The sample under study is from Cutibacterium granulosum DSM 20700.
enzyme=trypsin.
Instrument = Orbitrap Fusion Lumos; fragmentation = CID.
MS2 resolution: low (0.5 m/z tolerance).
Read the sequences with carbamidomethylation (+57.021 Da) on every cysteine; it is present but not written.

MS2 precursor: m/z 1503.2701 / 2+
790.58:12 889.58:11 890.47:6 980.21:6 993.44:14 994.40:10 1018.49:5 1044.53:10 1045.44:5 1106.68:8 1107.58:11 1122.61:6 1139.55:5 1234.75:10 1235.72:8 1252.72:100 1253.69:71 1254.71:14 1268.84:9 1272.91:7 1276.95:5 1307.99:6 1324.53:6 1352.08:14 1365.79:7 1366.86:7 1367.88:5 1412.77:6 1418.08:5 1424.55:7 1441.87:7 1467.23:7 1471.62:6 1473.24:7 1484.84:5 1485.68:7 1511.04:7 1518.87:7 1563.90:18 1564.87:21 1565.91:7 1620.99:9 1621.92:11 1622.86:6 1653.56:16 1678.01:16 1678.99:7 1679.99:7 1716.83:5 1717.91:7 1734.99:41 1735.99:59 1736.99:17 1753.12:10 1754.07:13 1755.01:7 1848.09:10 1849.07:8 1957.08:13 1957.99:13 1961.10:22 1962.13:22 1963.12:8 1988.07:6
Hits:
* AVGLQ[Deamidated]TSTGGGDLLGGGPTLPHEVTWDQIK | likely
Neutral mass: 3004.526 Da
Fragment assignments: 790.58: y6; 889.58: y7; 890.47: y7 iso1; 1018.49: y8; 1234.75: y10-H2O; 1252.72: y10; 1253.69: y10 iso1; 1268.84: y25 2+; 1365.79: y11; 1366.86: y11 iso1; 1563.90: y13; 1564.87: y13 iso1; 1620.99: y14; 1621.92: y14 iso1; 1678.01: y15; 1678.99: y15 iso1; 1717.91: y16-NH3; 1734.99: y16; 1735.99: b20-H2O; 1754.07: b20; 1755.01: b20 iso1; 1848.09: y17; 1849.07: y17 iso1; 1961.10: y18; 1962.13: y18 iso1; 1988.07: b22